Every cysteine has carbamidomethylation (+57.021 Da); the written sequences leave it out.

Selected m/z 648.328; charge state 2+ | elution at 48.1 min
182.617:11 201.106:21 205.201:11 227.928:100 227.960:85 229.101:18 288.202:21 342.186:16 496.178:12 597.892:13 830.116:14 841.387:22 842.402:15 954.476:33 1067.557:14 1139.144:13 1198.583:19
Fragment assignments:
  201.11 a2
  229.10 b2
  288.20 y2
  342.19 b3
  841.39 y6
  954.48 y7
  1067.56 y8
Potential peptides:
#1 PMILGYW[Dioxidation]DLR: 85%
PTMs: dioxidation on W7 | Chemical formula: C60H90N14O16S | Intensity explained: 33% | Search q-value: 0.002 | Protein match: Glutathione S-transferase (LOC101705794, A0AAX6PK27) | Protein's organism: Heterocephalus glaber | Residues the ladder does not order: P1-M2, G5-D8, L9-R10

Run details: Species listed for the study: Mus musculus and Heterocephalus glaber. Conditions of this sample: extract: in-gel tryptic digest. Proteolysis: trypsin. Data were collected with HCD fragmentation on Orbitrap Exploris 480.